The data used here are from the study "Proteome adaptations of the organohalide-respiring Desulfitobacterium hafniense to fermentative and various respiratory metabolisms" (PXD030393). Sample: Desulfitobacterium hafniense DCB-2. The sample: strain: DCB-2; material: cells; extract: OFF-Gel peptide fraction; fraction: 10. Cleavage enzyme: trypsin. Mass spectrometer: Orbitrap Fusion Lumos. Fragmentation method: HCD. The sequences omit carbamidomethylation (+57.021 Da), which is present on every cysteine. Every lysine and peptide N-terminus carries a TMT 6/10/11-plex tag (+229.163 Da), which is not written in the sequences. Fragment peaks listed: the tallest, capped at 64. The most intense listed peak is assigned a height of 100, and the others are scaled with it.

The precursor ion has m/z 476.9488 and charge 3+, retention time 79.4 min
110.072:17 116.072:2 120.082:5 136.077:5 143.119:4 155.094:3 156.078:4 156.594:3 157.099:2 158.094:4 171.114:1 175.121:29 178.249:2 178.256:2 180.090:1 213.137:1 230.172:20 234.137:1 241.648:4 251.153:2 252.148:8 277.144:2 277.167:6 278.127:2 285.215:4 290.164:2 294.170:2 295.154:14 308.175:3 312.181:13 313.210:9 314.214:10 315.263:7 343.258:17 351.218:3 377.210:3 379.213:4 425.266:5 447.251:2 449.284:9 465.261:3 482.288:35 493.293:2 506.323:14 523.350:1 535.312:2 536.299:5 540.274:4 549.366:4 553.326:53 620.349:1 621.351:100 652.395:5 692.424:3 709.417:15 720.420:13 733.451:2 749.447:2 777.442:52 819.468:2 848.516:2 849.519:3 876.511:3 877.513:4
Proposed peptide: LYDVGVAGIHR
Assignment confidence: very high, 99%
Mods: only the fixed ones; Theoretical neutral mass: 1427.8088 Da; Precursor mass error: +11.0 ppm; Matched intensity: 82%; Bonds covered: 10 of 10; Protein: 1-(5-phosphoribosyl)-5-amino-4-imidazole-carboxylate (AIR) carboxylase (Dhaf_2912, B8FYL2); Observed mass: 1427.825 Da; Residues the ladder does not order: none
Matched peaks: 621.351 (b3); 553.326 (y5); 777.442 (b5); 482.288 (y4); 175.121 (y1); 230.172 (cleaved tag); 343.258 (b1); 110.072 (imm H); 709.417 (y7); 506.323 (b2); 295.154 (y2-17); 312.181 (y2); 720.420 (b4); 315.263 (a1); 277.167 (y5^2+); 652.395 (y6); 536.299 (y5-17); 136.077 (imm Y); 425.266 (y3); 143.119 (internal VA-28); 379.213 (internal AGIH); 158.094 (y1-17); 241.648 (y4^2+); 465.261 (y4-17); 156.594 (y2^2+); 876.511 (b6); 308.175 (internal GIH); 692.424 (a4); 848.516 (a6); 157.099 (internal VG); 749.447 (a5); 251.153 (internal IH); 294.170 (y2-18); 171.114 (internal VA); 213.137 (y3^2+)